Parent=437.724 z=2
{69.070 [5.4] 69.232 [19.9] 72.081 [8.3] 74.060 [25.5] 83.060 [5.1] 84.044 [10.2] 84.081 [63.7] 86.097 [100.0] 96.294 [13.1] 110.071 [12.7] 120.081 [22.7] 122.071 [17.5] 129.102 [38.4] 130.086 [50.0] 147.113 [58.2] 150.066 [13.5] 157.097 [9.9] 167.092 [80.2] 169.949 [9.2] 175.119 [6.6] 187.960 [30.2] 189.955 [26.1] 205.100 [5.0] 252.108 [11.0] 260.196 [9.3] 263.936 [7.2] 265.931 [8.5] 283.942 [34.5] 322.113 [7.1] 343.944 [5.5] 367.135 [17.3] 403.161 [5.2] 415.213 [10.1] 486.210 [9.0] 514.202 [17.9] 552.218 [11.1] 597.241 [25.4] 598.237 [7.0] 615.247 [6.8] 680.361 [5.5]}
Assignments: 147.11 y1 +K; 260.20 y2 +I; 680.36 y6; 252.11 b2 +[+57.0215]-HG; 367.14 b3 +D; 514.20 b4 +F; 615.25 b5 +T; 129.10 y1-H2O; 130.09 y1-NH3; 597.24 b5-H2O; 167.09 a1; 486.21 a4; 74.06 immonium T; 84.08 immonium K-NH3; 86.10 immonium L/I; 110.07 immonium H; 120.08 immonium F
Best match: [+57.0215]-HGDFTIK
Estimated confidence: 65%
Not ruled out: H[+57.0215]GDFTIK (prob. 25%)
The fragments leave the site open.
From protein: Macrodomain Ori protein (maoP, P0ADN4); Organism: Escherichia coli; Precursor neutral mass: 873.433 Da

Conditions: Sampled organism(s): Escherichia coli. Protease used: trypsin. Acquired on Q Exactive with HCD.